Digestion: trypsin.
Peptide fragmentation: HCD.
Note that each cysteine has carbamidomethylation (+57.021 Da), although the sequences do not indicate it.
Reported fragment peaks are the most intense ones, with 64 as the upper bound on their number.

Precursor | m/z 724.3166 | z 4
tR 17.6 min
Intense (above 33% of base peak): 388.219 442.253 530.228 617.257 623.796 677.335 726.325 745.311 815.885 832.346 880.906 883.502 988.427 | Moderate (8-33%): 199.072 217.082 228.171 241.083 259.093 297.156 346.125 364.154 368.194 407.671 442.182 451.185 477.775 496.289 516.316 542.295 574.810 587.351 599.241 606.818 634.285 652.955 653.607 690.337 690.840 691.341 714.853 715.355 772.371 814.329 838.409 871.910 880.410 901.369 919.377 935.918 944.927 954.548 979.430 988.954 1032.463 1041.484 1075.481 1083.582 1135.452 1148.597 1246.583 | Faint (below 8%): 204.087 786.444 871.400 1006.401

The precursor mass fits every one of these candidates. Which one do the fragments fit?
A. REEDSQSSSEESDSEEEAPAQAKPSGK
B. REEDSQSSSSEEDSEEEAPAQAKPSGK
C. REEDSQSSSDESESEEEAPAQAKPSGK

The answer is REEDSQSSSEESDSEEEAPAQAKPSGK, option A. Matches among the b and y ions: 25 for A, 22 for B and 21 for C.

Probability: 0.99
Peak identities:
199.072: internal SE-H2O
217.082: internal SE
241.083: internal EE-H2O
259.093: internal EE
297.156: internal PAQ
346.125: internal SEE
364.154: b6-H2O^2
368.194: internal APAQ
388.219: y4
407.671: b7-H2O^2
442.253: y9^2
451.185: b8-H2O^2
477.775: y10^2
496.289: internal PAQAK
516.316: y5
530.228: b4
542.295: y11^2
587.351: y6
599.241: b5-H2O
606.818: y12^2
617.257: b5
714.853: y14^2
715.355: y14^2 iso1
745.311: b6
772.371: y15^2
786.444: y8
814.329: b7-H2O
815.885: y16^2
832.346: b7
871.400: y17-H2O^2
880.410: y17^2
880.906: y17^2 iso1
883.502: y9
901.369: b8-H2O
919.377: b8
935.918: y18-H2O^2
944.927: y18^2
954.548: y10
979.430: y19-H2O^2
988.427: y19^2
1006.401: b9
1075.481: y21^2
1083.582: y11
1135.452: b10